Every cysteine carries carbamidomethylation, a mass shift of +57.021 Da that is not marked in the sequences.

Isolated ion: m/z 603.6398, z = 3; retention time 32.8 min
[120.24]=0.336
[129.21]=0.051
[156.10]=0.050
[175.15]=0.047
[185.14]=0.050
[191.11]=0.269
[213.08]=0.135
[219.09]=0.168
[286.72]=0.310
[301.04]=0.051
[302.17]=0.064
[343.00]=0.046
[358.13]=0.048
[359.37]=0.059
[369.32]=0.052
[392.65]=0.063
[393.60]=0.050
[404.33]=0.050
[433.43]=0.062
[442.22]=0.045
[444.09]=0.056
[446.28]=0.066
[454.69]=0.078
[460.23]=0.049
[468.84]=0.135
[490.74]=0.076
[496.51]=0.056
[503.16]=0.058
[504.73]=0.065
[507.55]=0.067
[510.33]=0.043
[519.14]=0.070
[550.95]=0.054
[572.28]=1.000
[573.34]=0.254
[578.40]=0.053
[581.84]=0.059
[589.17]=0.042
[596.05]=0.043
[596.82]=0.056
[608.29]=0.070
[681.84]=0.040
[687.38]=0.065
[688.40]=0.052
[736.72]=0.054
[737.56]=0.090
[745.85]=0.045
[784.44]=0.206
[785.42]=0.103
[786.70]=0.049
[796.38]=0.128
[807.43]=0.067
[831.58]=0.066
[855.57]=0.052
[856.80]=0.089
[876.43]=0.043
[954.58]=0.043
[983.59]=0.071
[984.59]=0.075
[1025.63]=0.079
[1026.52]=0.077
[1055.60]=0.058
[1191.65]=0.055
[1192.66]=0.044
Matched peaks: {"y1 +R": 175.15, "y4 +TGA": 404.33, "y6 +PA": 572.28, "y6++": 286.72, "y7 +D": 687.38, "y8 +P": 784.44, "y9 +A": 855.57, "y11 +GA": 983.59, "y13 +HA": 1191.65, "y17++": 796.38, "y18++ +A": 831.58, "b2 +FA": 219.09, "b9++": 442.22, "b10 +A": 954.58, "b11 +A": 1025.63, "b3-H2O": 302.17, "b10-H2O++": 468.84, "a2": 191.11, "immonium F": 120.24, "y6 M+1": 573.34, "y8 M+1": 785.42, "y13 M+1": 1192.66}
Leading candidate: FATQAVHAGAAPDPATGAR (prob. 99%)
Monoisotopic mass: 1807.8965 Da; Cleavages seen: 11 of 18; Residues whose order the peaks leave open: T3-V6, H7-A8, P14-A15, T16-A18

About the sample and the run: This one is from Methylorubrum extorquens PA1. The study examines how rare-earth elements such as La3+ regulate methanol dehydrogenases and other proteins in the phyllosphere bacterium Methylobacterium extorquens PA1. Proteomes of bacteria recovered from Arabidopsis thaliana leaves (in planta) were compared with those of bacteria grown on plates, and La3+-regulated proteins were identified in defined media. Conditions of this sample: strain: PA1; material: bacterial cells. Enzyme used for proteolysis: trypsin. These are HCD spectra acquired on Orbitrap Fusion. Low-resolution MS/MS; allow 0.5 m/z on fragment masses.